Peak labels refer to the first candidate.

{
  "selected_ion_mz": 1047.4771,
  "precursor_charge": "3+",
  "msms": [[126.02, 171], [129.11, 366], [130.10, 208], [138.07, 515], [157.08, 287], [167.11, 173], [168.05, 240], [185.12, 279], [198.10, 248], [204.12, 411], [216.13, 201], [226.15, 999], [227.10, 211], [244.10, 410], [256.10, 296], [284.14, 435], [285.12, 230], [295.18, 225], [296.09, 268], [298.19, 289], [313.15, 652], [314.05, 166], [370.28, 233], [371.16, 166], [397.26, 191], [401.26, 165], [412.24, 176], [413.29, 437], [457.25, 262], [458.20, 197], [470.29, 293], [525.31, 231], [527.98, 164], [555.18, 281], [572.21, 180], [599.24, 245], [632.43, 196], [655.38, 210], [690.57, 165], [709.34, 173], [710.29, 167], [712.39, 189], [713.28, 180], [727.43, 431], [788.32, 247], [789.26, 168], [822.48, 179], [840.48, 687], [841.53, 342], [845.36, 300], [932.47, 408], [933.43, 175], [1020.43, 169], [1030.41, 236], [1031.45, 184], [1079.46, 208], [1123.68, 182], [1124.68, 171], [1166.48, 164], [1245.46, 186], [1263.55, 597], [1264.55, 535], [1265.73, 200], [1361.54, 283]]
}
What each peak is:
mz,ion
129.11,y1-H2O
157.08,b3^2+ or y3-H3PO4^2+
198.10,a2
226.15,b2
244.10,y2
295.18,b3-H2O
313.15,b3 or y3-H3PO4
370.28,y4-H3PO4
457.25,y5-H3PO4
525.31,b5
555.18,y5
572.21,y6-H3PO4
632.43,y13-H3PO4^2+
655.38,b12^2+
709.34,b7-H2O
727.43,b7
788.32,y8-H3PO4 or y16-H3PO4^2+
822.48,b8-H2O
840.48,b8
841.53,b8 13C
845.36,y9-H3PO4
932.47,y10-H3PO4
933.43,y10-H3PO4 13C
1030.41,y10
1031.45,y10 13C
1079.46,y11-H3PO4
1123.68,b10
1166.48,y12-H3PO4
1263.55,y13-H3PO4
1361.54,y13
ID: KPSLVSDLPWEGASPQSPSFSGSEDSGS[Phospho]PK (medium, 80%); else KPSLVSDLPWEGASPQSPSFSGSEDS[Phospho]GSPK (very low, 15%)
Same sequence; the site is what is uncertain.
Protein: Beta-2-syntrophin (Sntb2, Q61235) | Organism: Mus musculus | Precursor neutral mass: 3139.409 Da

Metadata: Sample origin: Mus musculus. For these measurements the instrument was Orbitrap Fusion Lumos. Fragment masses are of low resolution, good to about 0.5 m/z.